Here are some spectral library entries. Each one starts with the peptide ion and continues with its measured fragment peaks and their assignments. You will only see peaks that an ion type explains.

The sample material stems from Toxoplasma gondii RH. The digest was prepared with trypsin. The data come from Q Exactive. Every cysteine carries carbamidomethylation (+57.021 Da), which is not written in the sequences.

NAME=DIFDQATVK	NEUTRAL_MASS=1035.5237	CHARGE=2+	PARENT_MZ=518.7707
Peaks
(86.097, 17) "imm L/I"
(120.081, 26) "imm F"
(147.113, 7) "y1"
(201.124, 100) "a2"
(229.120, 7) "b2"
(347.229, 7) "y3"
(529.297, 4) "y5-NH3"
(546.324, 7) "y5"
(661.351, 7) "y6"
(808.410, 8) "y7"
Match confidence: 99%

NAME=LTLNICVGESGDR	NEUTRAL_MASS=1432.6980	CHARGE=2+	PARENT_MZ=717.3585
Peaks
(102.055, 7) "imm E"
(175.119, 41) "y1"
(187.144, 37) "a2"
(197.129, 25) "b2-H2O"
(200.140, 20) "int LN-CO"
(215.139, 39) "b2"
(228.135, 35) "int LN"
(310.214, 19) "b3-H2O"
(329.183, 29) "int TLN"
(341.220, 7) "int LNI"
(424.258, 7) "b4-H2O"
(434.201, 25) "y4"
(442.267, 19) "b4"
(620.264, 64) "y6"
(719.333, 37) "y7"
(879.364, 100) "y8"
(992.448, 34) "y9"
(1106.490, 29) "y10"
(1219.575, 12) "y11"
Match confidence: 99%